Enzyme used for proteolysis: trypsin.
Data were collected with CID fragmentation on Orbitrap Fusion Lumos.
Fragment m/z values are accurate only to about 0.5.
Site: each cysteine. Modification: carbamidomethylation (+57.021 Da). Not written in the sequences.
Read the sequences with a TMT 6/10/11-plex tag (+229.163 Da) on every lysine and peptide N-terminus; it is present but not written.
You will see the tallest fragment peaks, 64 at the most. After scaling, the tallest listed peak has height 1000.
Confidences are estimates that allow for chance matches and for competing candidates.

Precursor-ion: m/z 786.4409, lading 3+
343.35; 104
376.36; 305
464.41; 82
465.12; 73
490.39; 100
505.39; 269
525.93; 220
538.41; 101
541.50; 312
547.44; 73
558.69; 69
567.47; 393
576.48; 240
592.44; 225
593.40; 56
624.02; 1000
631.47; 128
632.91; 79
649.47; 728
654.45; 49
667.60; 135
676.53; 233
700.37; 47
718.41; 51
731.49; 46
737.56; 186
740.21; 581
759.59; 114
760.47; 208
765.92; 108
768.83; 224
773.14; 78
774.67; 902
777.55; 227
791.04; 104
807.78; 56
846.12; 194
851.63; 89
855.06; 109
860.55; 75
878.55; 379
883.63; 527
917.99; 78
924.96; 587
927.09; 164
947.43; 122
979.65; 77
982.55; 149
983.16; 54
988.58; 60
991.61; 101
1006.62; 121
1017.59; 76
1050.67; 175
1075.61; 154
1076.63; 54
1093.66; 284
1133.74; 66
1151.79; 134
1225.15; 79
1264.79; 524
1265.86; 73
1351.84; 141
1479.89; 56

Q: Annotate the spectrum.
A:
y(1) +K 376.36
y(2) +E 505.39
y(3) +S 592.44
y(4) +G 649.47
y(5) +Q 777.55
y(6) +T 878.55
y(7) +Q 1006.62
y(8) +S 1093.66
y(8)^2 547.44
y(10)^2 +TL 654.45
b(1) +L 343.35
b(3) +PT 541.50
b(5) +PV 737.56
b(6) +N 851.63
b(7) +Q 979.65
b(7)^2 490.39
b(8) +A 1050.67
b(8)^2 525.93
b(9) +T 1151.79
b(9)^2 576.48
b(10) +L 1264.79
b(10)^2 632.91
b(11) +S 1351.84
b(11)^2 676.53
b(12) +Q 1479.89
b(12)^2 740.21
b(13)^2 +T 791.04
b(14)^2 +Q 855.06
b(15)^2 +G 883.63
b(16)^2 +S 927.09
b(17)^2 +E 991.61
y(4)-18 631.47
y(5)-18 759.59
y(5)-17 760.47
y(7)-18 988.58
y(8)-18 1075.61
b(9)-18 1133.74
b(9)-18^2 567.47
b(10)-18^2 624.02
b(11)-18^2 667.60
b(12)-18^2 731.49
b(14)-18^2 846.12
b(16)-18^2 917.99
b(17)-18^2 982.55
y(3) isotope 593.40
b(10) isotope 1265.86

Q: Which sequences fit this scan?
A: LPTPVNQATLSQTQGSEK
Estimated confidence: very high

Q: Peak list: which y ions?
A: y1, y2, y3, y4, y5, y6, y7, y8 and y10.

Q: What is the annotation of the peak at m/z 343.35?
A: Identity of m/z 343.35: b(1) - the first residue (L), charge 1+.